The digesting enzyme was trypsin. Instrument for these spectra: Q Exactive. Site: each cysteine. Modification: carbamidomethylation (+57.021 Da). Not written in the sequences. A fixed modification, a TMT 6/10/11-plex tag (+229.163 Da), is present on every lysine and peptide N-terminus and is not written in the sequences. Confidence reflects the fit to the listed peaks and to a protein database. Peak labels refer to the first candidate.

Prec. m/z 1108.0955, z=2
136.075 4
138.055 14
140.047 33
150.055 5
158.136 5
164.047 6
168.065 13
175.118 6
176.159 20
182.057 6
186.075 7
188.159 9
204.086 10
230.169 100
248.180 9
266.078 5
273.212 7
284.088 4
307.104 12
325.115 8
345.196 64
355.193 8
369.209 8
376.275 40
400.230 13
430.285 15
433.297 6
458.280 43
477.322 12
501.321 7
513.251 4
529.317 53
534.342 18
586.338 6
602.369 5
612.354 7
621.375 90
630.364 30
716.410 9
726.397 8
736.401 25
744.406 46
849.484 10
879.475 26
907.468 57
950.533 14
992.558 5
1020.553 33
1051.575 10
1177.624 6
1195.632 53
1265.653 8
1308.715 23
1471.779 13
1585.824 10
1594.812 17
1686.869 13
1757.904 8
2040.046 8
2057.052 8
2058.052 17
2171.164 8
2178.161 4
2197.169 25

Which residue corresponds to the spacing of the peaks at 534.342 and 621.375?
Difference 87.033, in line with serine (S) (residue mass 87.032).

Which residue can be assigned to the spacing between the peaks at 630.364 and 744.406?
The residue matching the gap of 114.042 is asparagine (N), residue mass 114.043.

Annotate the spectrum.
376.275 → y1 +K
477.322 → y2 +T
534.342 → y3 +G
621.375 → y4 +S
736.401 → y5 +D
849.484 → y6 +L
950.533 → y7 +T
1051.575 → y8 +T
1195.632 → y10 +SG
1308.715 → y11 +I
1471.779 → y12 +Y
1585.824 → y13 +N
1686.869 → y14 +T
1757.904 → y15 +A
345.196 → b1 +D
458.280 → b2 +L
529.317 → b3 +A
630.364 → b4 +T
744.406 → b5 +N
907.468 → b6 +Y
1020.553 → b7 +I
1265.653 → b10 +SGT
1594.812 → b13 +TLD
1177.624 → y10-H2O
612.354 → b4-H2O
726.397 → b5-H2O
430.285 → a2
501.321 → a3
602.369 → a4
716.410 → a5
879.475 → a6
992.558 → a7
136.075 → imm(Y)
230.169 → whole tag

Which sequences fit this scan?
DLATNYISGTTLDSGTK (prob. 99%)

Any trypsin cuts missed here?
There are none.

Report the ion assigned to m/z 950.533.
At m/z 950.533 the ion is y7, which denotes the last 7 residues (TLDSGTK), charge 1+.

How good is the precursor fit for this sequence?
The error is -0.9 ppm, given a calculated m/z of 1108.0965.